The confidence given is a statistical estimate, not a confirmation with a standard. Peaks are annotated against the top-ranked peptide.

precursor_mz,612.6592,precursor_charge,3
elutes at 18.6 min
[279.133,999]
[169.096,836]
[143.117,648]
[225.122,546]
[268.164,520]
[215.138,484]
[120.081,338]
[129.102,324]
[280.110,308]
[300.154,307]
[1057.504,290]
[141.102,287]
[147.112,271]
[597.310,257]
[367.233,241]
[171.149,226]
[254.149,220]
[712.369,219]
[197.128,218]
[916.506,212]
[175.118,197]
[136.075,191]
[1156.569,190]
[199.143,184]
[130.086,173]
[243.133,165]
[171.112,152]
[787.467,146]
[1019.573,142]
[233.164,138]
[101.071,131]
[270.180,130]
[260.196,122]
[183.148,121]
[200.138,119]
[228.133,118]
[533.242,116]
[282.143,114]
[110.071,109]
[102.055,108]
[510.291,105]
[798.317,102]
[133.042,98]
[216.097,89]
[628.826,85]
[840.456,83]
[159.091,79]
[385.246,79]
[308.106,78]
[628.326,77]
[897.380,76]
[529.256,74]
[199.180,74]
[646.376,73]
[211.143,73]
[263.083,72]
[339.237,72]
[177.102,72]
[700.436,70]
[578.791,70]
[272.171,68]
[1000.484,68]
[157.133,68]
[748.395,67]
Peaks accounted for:
m/z 102.06: a1
m/z 110.07: immonium H
m/z 129.10: y1-H2O
m/z 130.09: y1-NH3
m/z 133.04: immonium C(cam)
m/z 147.11: y1
m/z 215.14: a2
m/z 225.12: b2-H2O
m/z 243.13: b2
m/z 260.20: y2
m/z 268.16: internal GIP
m/z 270.18: internal AVV
m/z 282.14: b3-H2O
m/z 300.15: b3
m/z 367.23: internal PAVV
m/z 510.29: b5
m/z 529.26: y10++
m/z 578.79: y11++
m/z 628.33: y12++
m/z 628.83: y12++ 13C
m/z 646.38: y6
m/z 712.37: y14++
m/z 840.46: y8
m/z 1000.48: y9
m/z 1057.50: y10
m/z 1156.57: y11
Leading candidate: ELGIPAVVGC[+57.0215]GHATDVLK
Estimated confidence: very high, 99%
Modified residues: carbamidomethylation on C10
Chemical formula: C80H134N22O25S
Calculated mass: 1834.9611 Da
Mass error: -2.9 ppm
Share of listed intensity explained: 40%
Order taken from the database: E1-L2, G11-H12, A13-V16

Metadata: Digestion enzyme: trypsin. Peptides were fragmented with HCD and the spectra were recorded on Q Exactive HF.